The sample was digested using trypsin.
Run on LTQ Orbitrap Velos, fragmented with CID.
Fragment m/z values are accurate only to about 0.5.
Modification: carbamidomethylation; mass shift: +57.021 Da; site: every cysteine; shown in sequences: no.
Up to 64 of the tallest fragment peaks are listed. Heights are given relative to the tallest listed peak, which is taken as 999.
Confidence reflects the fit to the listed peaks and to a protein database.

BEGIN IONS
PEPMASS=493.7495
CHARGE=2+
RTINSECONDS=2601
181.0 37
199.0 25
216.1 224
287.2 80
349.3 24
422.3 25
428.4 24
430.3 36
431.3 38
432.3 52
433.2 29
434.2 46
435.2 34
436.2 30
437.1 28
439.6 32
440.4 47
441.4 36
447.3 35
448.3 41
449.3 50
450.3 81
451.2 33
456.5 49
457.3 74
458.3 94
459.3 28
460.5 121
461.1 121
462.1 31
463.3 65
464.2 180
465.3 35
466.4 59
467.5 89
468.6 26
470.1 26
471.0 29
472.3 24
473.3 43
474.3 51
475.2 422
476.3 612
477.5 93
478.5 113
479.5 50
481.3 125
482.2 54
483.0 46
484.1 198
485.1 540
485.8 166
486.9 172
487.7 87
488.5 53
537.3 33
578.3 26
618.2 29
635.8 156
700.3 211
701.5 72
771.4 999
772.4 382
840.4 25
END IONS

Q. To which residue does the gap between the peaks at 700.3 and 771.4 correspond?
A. The spacing comes out at 71.1. That corresponds to alanine (A), residue mass 71.0.

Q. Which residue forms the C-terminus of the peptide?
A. That is lysine (K).

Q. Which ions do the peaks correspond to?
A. 537.3 [y4+], 700.3 [y5+ +Y], 771.4 [y6+ +A], 216.1 [b2+ +SQ], 287.2 [b3+ +A], 840.4 [b7+], 199.0 [b2-NH3+], 450.3 [b4+ or y7++], 485.1 [precursor-H2O++], 701.5 [y5+ isotope], 772.4 [y6+ isotope]

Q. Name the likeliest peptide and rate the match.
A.
#1 SQAYNYLK [0.90]

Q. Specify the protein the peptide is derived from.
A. Probable plasmid partition protein (Q8RKU4), residues 86 to 93; the same sequence is also encoded elsewhere (other genes: 1).